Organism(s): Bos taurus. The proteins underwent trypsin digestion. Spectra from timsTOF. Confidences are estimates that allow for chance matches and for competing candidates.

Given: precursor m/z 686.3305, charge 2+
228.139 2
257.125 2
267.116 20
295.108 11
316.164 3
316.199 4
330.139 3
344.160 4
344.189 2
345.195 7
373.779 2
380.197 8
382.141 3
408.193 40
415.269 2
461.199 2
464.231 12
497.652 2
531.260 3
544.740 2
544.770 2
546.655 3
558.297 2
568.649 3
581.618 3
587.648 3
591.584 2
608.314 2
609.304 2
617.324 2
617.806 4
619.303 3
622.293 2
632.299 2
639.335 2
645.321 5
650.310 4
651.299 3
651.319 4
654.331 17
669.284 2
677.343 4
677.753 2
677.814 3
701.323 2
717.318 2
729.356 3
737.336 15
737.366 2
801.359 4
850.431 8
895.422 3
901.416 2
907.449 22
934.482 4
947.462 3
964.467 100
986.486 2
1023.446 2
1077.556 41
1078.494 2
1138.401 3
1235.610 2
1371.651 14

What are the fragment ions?
a2+ 267.116, b2+ 295.108, a3+ 380.197, b3+ 408.193, y4+ 464.231, y5-H2O+ 632.299, y5+ 650.310, p-CH4SO++ 654.331, p-NH3++ 677.814, y6+ 737.336, y7+ 850.431, y8+ 907.449, y9+ 964.467, b9+ 1023.446, y10+ 1077.556, p+ 1371.651

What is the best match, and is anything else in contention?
{"M[+15.9949]FIGGLSWDTTK": "99%"}

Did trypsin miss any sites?
Zero.

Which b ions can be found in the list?
b2, b3 and b9.

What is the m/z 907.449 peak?
Peak m/z 907.449 -> y8+: the last 8 residues (GLSWDTTK), charge 1+.

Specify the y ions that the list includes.
y4, y5, y6, y7, y8, y9 and y10.